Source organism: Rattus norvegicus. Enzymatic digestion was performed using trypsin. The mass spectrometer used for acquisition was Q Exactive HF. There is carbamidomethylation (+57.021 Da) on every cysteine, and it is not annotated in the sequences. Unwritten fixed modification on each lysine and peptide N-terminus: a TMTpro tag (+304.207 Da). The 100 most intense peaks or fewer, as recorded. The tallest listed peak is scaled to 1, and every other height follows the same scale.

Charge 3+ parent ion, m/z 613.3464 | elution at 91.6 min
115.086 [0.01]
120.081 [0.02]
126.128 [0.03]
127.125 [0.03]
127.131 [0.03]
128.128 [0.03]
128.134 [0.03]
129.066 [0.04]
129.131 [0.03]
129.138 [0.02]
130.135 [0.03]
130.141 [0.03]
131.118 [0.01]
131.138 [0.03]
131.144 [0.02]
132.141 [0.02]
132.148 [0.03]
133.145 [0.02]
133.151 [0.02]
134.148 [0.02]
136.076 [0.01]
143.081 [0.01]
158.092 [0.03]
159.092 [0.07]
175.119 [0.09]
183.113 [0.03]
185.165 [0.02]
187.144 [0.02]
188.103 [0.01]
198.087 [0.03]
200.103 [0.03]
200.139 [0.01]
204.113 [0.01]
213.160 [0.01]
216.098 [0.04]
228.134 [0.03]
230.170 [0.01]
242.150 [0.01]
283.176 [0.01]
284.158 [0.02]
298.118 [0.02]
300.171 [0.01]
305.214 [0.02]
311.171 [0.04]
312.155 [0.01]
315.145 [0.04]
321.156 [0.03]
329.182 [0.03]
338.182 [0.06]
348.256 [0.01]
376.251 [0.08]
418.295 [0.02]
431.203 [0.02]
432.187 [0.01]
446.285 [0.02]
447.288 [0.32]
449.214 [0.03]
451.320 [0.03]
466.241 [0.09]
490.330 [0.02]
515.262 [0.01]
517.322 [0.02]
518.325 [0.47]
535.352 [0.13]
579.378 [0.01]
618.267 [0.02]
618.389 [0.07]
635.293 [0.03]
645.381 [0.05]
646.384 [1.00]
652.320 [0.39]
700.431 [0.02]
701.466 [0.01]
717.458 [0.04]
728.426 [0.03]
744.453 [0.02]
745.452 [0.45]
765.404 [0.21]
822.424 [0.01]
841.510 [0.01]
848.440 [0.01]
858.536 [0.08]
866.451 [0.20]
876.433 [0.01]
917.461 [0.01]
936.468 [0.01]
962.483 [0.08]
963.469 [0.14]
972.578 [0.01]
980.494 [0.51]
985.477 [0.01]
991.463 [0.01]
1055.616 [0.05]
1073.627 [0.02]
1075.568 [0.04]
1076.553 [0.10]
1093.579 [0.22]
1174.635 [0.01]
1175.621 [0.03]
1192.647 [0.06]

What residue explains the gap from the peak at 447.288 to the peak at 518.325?
With a residue mass of 71.037, alanine (A) matches the gap of 71.037.

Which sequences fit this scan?
AAAQVLNTLWQYR (99%)

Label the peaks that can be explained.
  646.384 b4
  980.494 y7
  518.325 b3
  745.452 b5
  652.320 y4
  447.288 b2
  1093.579 y8
  765.404 y5
  866.451 y6
  963.469 y7-NH3
  1076.553 y8-NH3
  175.119 y1
  466.241 y3
  376.251 b1
  858.536 b6
  962.483 y7-H2O
  618.389 a4
  159.092 Imm-W
  338.182 y2
  1192.647 y9
  1055.616 b8-H2O
  216.098 int. NT
  717.458 a5
  1075.568 y8-H2O
  315.145 int. WQ
  311.171 int. LNT-H2O
  635.293 y4-NH3
  329.182 int. LNT
  228.134 int. QV
  321.156 y2-NH3
  200.103 int. AQ
  132.148 reporter
  728.426 b5-NH3
  131.138 reporter
  449.214 y3-NH3
  129.131 reporter
  130.141 reporter
  126.128 reporter
  198.087 int. NT-H2O
  130.135 reporter
  158.092 y1-NH3
  128.134 reporter
  127.125 reporter
  1175.621 y9-NH3
  127.131 reporter
  128.128 reporter
  129.138 reporter
  1073.627 b8
  131.144 reporter
  133.145 reporter
  132.141 reporter
  133.151 reporter
  490.330 a3
  134.148 reporter
  185.165 int. VL-CO
  305.214 tag ion
  136.076 Imm-Y
  972.578 b7
  300.171 int. LW
  348.256 a1
  188.103 int. NT-CO
  848.440 y6-H2O
  200.139 int. QV-CO
  1174.635 y9-H2O
  213.160 int. VL
  115.086 int. AA-CO
  515.262 int. NTLW
  143.081 int. AA
  841.510 b6-NH3

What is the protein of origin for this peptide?
Plakophilin 4 (Pkp4, F1M2K6), residues 938 to 950; it is shared, with other genes numbering 1.

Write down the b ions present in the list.
b1, b2, b3, b4, b5, b6, b7 and b8.

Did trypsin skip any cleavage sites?
No, none.

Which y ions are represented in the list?
y1, y2, y3, y4, y5, y6, y7, y8 and y9.